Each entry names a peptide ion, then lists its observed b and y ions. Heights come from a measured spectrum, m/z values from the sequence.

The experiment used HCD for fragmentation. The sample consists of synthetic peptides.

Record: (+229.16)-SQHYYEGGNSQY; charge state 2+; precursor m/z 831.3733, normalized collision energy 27
676.81, 100.0 [b10^2]
740.84, 89.0 [b11^2]
1037.49, 88.0 [b6]
633.29, 78.0 [b9^2]
745.38, 73.0 [b4]
908.45, 69.0 [b5]
582.32, 52.0 [b3]
1265.57, 44.0 [b9]
1352.61, 30.0 [b10]
519.25, 29.0 [b6^2]
1151.53, 25.0 [b8]
576.27, 24.0 [b8^2]
1094.51, 24.0 [b7]
310.14, 18.0 [y2]
445.26, 16.0 [b2]
547.76, 15.0 [b7^2]
625.26, 14.0 [y6]
754.30, 9.0 [y7]
917.36, 8.0 [y8]
397.17, 7.0 [y3]
1080.43, 6.0 [y9]
1217.49, 5.0 [y10]
317.20, 3.0 [b1]
182.08, 2.0 [y1]

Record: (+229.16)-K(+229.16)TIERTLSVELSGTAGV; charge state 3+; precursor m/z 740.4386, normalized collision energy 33
808.49, 100.0 [b10^2]
937.06, 61.8 [b13^2]
865.03, 55.9 [b11^2]
987.59, 51.5 [b14^2]
175.11, 48.5 [y2]
908.55, 42.7 [b12^2]
118.09, 23.5 [y1]
1023.10, 22.1 [b15^2]
246.14, 20.6 [y3]
743.97, 19.1 [b9^2]
1051.61, 19.1 [b16^2]
694.44, 10.3 [b8^2]
650.92, 5.9 [b7^2]
347.19, 4.4 [y4]
404.21, 4.4 [y5]
594.38, 4.4 [b6^2]
401.28, 2.9 [b3^2]
465.80, 2.9 [b4^2]
491.25, 2.9 [y6]
543.86, 2.9 [b5^2]
587.43, 2.9 [b1]
930.60, 2.9 [b4]
294.22, 1.5 [b1^2]
344.74, 1.5 [b2^2]

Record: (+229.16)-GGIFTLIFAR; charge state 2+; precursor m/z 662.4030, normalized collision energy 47
705.41, 100.0 [b5]
175.12, 86.0 [y1]
604.37, 77.0 [b4]
457.30, 65.0 [b3]
344.21, 49.0 [b2]
818.50, 39.0 [b6]
287.19, 14.0 [b1]
246.16, 13.0 [y2]
393.22, 12.0 [y3]
506.31, 10.0 [y4]
619.39, 9.0 [y5]
720.44, 7.0 [y6]
867.51, 7.0 [y7]
931.58, 6.0 [b7]
1037.61, 4.0 [y9]
980.59, 2.0 [y8]

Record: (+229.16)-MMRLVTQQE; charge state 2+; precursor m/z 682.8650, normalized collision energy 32
609.34, 100.0 [b8^2]
545.31, 41.0 [b7^2]
276.12, 28.0 [y2]
430.76, 15.0 [b5^2]
860.50, 14.0 [b5]
1089.61, 14.0 [b7]
361.21, 12.0 [b1]
648.35, 11.0 [b3]
1004.52, 11.0 [y8]
481.28, 10.0 [b6^2]
505.23, 8.0 [y4]
404.18, 7.0 [y3]
961.55, 7.0 [b6]
148.06, 6.0 [y1]
381.22, 4.0 [b4^2]
492.25, 4.0 [b2]
873.48, 4.0 [y7]

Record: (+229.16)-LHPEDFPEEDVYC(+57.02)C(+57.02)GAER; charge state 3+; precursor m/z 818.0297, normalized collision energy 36
480.31, 100.0 [b2]
821.44, 76.0 [b5]
411.22, 73.0 [b5^2]
915.34, 64.0 [y7]
968.50, 35.0 [b6]
1014.41, 34.0 [y8]
752.28, 33.0 [y6]
343.25, 31.0 [b1]
1129.44, 28.0 [y9]
1258.48, 26.0 [y10]
1484.58, 25.0 [y12]
1387.53, 18.0 [y11]
719.84, 16.0 [b10^2]
484.76, 15.0 [b6^2]
592.25, 15.0 [y5]
353.71, 14.0 [b4^2]
175.12, 12.0 [y1]
432.22, 8.0 [y4]
706.41, 7.0 [b4]
533.28, 5.0 [b7^2]
1438.67, 5.0 [b10]
597.80, 4.0 [b8^2]
1631.65, 3.0 [y13]
289.19, 2.0 [b3^2]
304.16, 2.0 [y2]
375.20, 2.0 [y3]
376.64, 2.0 [y6^2]
577.37, 2.0 [b3]
662.32, 2.0 [b9^2]
742.79, 2.0 [y12^2]
1746.67, 2.0 [y14]
240.66, 1.0 [b2^2]

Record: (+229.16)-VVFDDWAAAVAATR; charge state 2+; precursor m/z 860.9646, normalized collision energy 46
329.24, 100.0 [b1]
175.12, 54.0 [y1]
805.43, 49.0 [b5]
428.31, 36.0 [b2]
916.50, 23.0 [y9]
690.40, 15.0 [b4]
418.24, 11.0 [y4]
276.17, 9.0 [y2]
347.20, 9.0 [y3]
575.38, 9.0 [b3]
1031.53, 8.0 [y10]
588.35, 6.0 [y6]
730.42, 6.0 [y8]
991.51, 6.0 [b6]
517.31, 5.0 [y5]
659.38, 5.0 [y7]
1062.55, 5.0 [b7]
1133.58, 3.0 [b8]
1146.55, 2.0 [y11]
1204.62, 1.0 [b9]
1293.62, 1.0 [y12]

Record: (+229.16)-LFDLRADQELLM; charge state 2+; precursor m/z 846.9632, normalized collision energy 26
772.44, 100.0 [b11^2]
605.35, 60.0 [b3]
715.90, 43.0 [b10^2]
1088.58, 34.0 [y9]
530.80, 30.0 [b7^2]
659.35, 19.0 [b9^2]
343.25, 8.0 [b1]
1060.60, 8.0 [b7]
263.14, 4.0 [y2]
633.33, 4.0 [y5]
594.83, 3.0 [b8^2]
490.32, 2.0 [b2]
1350.67, 2.0 [y11]
718.43, 1.0 [b4]
1317.70, 1.0 [b9]

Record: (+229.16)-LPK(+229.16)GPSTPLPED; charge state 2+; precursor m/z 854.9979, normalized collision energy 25
675.43, 100.0 [b9^2]
360.14, 36.0 [y3]
788.48, 26.0 [b11^2]
343.25, 23.0 [b1]
570.36, 15.0 [b7^2]
1349.86, 14.0 [b9]
1139.72, 13.0 [b7]
1366.74, 12.0 [y11]
570.28, 10.0 [y5]
683.87, 8.0 [y11^2]
912.43, 3.0 [y9]
723.96, 2.0 [b10^2]
1038.67, 2.0 [b6]
263.09, 1.0 [y2]
519.84, 1.0 [b6^2]
671.32, 1.0 [y6]

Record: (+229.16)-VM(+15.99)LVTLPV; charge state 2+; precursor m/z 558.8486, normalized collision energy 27
215.14, 100.0 [y2]
902.56, 49.0 [b6]
789.47, 22.0 [b5]
688.43, 7.0 [b4]
328.22, 3.0 [y3]
589.36, 3.0 [b3]
476.27, 1.0 [b2]

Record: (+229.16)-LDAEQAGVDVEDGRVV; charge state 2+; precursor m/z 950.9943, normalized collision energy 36
430.28, 100.0 [y4]
458.28, 62.3 [b2]
773.42, 52.4 [y7]
658.36, 31.2 [b4]
1128.57, 29.5 [b9]
786.42, 26.2 [b5]
343.25, 22.9 [b1]
842.92, 19.7 [b14^2]
545.30, 16.4 [y5]
857.46, 16.4 [b6]
914.48, 16.4 [b7]
1443.71, 16.4 [y14]
529.32, 13.1 [b3]
1471.71, 11.5 [b12]
1013.55, 9.8 [b8]
1044.53, 9.8 [y10]
1115.57, 8.2 [y11]
1243.63, 8.2 [y12]
674.35, 6.6 [y6]
888.44, 6.6 [y8]
1558.73, 6.6 [y15]
217.15, 4.9 [y2]
1372.67, 4.9 [y13]
373.26, 3.3 [y3]
892.45, 3.3 [b15^2]
1356.68, 3.3 [b11]
987.51, 1.6 [y9]

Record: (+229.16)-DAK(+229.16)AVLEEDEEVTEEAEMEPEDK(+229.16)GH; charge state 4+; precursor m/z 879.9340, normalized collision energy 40
844.44, 100.0 [b11^2]
715.40, 90.0 [b9^2]
779.92, 63.0 [b10^2]
911.48, 42.0 [y6]
156.08, 33.0 [y1]
472.30, 31.0 [b5^2]
593.37, 31.0 [b7^2]
657.89, 26.0 [b8^2]
456.24, 25.0 [y6^2]
893.98, 25.0 [b12^2]
528.84, 21.0 [b6^2]
570.36, 19.0 [y3]
345.20, 18.0 [b1]
422.77, 12.0 [b4^2]
685.38, 11.0 [y4]
944.50, 9.0 [b13^2]
1073.54, 7.0 [b15^2]
213.10, 6.0 [y2]
343.20, 6.0 [y4^2]
814.43, 6.0 [y5]
416.23, 5.0 [b2]
943.60, 5.0 [b5]
1009.02, 5.0 [b14^2]
1040.52, 5.0 [y7]
387.25, 4.0 [b3^2]
1171.56, 4.0 [y8]
285.68, 3.0 [y3^2]
407.72, 3.0 [y5^2]
773.49, 3.0 [b3]
1056.68, 3.0 [b6]
1300.60, 3.0 [y9]
1173.58, 2.0 [b17^2]
1429.79, 2.0 [b9]

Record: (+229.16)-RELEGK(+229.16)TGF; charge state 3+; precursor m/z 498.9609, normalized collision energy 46
166.09, 100.0 [y1]
814.46, 97.0 [b5]
223.11, 55.0 [y2]
193.64, 44.0 [b1^2]
258.16, 44.0 [b2^2]
386.27, 32.0 [b1]
379.22, 30.0 [b4^2]
738.43, 30.0 [y5]
757.44, 26.0 [b4]
515.31, 19.0 [b2]
407.73, 18.0 [b5^2]
628.40, 15.0 [b3]
867.48, 13.0 [y6]
314.70, 8.0 [b3^2]
586.36, 8.0 [b6^2]
681.41, 8.0 [y4]
980.56, 7.0 [y7]
324.16, 4.0 [y3]
1109.60, 4.0 [y8]
434.24, 3.0 [y6^2]
490.78, 3.0 [y7^2]

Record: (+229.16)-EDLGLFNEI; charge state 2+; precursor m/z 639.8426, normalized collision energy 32
757.43, 100.0 [b5]
644.35, 44.0 [b4]
904.50, 41.0 [b6]
1018.54, 19.0 [b7]
474.24, 12.0 [b2]
587.32, 9.0 [b3]
1147.58, 5.0 [b8]
375.19, 4.0 [y3]
132.10, 3.0 [y1]
261.14, 3.0 [y2]
359.21, 2.0 [b1]

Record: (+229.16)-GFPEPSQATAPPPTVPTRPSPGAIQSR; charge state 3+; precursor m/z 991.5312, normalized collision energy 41
660.36, 100.0 [b4]
434.26, 91.0 [b2]
287.19, 90.0 [b1]
912.49, 36.0 [y9]
879.49, 30.0 [y17^2]
175.12, 29.0 [y1]
844.44, 16.0 [b6]
972.50, 12.0 [b7]
728.40, 11.0 [y7]
830.96, 10.0 [y16^2]
531.31, 8.0 [b3]
1043.54, 8.0 [b8]
1144.58, 8.0 [b9]
1157.12, 8.0 [y23^2]
262.15, 7.0 [y2]
633.85, 7.0 [y12^2]
915.01, 6.0 [y18^2]
390.21, 5.0 [y3]
1215.62, 5.0 [b10]
503.29, 4.0 [y4]
782.43, 4.0 [y15^2]
1001.05, 4.0 [y20^2]
1409.73, 4.0 [b12]
631.35, 3.0 [y6]
683.38, 3.0 [y13^2]
757.41, 3.0 [b5]
815.44, 3.0 [y8]
965.53, 3.0 [y19^2]
1270.17, 3.0 [y25^2]
534.80, 2.0 [y10^2]
574.33, 2.0 [y5]
1108.59, 2.0 [y22^2]
1266.69, 2.0 [y12]
585.32, 1.0 [y11^2]
1171.62, 1.0 [b21^2]
1221.64, 1.0 [y24^2]
1506.78, 1.0 [b13]